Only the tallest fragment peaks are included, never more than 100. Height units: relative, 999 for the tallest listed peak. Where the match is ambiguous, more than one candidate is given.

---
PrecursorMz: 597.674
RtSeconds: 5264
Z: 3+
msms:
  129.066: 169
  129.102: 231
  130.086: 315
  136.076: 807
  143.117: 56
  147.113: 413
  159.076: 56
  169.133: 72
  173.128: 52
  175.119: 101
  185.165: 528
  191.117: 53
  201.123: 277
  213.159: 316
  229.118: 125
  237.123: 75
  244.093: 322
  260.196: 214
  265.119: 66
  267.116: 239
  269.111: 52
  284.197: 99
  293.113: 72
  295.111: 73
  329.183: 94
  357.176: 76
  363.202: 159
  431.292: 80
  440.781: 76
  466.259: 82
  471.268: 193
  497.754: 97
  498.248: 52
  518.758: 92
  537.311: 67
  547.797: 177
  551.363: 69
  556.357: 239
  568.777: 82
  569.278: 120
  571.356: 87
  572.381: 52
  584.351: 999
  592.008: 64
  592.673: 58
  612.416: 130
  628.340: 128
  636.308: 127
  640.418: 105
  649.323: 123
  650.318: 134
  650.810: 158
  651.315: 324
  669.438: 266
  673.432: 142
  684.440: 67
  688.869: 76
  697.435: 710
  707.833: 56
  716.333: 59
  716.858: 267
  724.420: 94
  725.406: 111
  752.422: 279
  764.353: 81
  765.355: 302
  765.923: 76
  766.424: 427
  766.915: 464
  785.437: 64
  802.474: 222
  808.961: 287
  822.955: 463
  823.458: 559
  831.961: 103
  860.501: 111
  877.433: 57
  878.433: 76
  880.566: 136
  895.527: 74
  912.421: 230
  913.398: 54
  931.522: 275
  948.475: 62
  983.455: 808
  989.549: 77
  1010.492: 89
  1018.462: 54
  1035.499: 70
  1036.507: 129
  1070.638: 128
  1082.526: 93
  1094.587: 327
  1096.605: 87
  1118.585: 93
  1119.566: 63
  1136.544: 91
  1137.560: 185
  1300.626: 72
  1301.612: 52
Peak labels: 129.10 is y(1)-H2O; 130.09 is y(1)-NH3; 136.08 is Imm-Y; 147.11 is y(1); 260.20 is y(2); 284.20 is internal-GLI; 466.26 is y(8)^2+; 471.27 is b(4); 547.80 is y(9)^2+; 556.36 is a(5); 572.38 is y(5); 584.35 is b(5); 592.01 is precursor-NH3^3+; 669.44 is a(6); 673.43 is y(6); 697.44 is b(6); 766.42 is b(13)^2+; 802.47 is y(7); 822.96 is b(14)^2+; 823.46 is b(14)^2+ isotope; 860.50 is b(7); 931.52 is y(8); 989.55 is b(8); 1094.59 is y(9); 1118.59 is b(9)
Rank 1: [Carbamidomethyl]-RISGLIYEETRGVLK [55%] or none of these [45%]
Measured neutral mass: 1790.000 Da

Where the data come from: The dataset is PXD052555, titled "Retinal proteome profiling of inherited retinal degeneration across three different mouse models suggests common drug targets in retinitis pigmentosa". Derived from Mus musculus. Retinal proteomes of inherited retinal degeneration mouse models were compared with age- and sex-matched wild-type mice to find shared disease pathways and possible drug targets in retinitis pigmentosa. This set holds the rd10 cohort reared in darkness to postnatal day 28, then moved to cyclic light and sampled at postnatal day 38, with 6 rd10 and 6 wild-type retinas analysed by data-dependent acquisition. Experimental condition: material: retina; genotype: wild type; health: healthy; time: postnatal day 38; setting: dark rearing to postnatal day 28, then cyclic light rearing for 9 days; sex: female. Enzyme: trypsin. MS2 spectra: HCD, acquired on Q Exactive.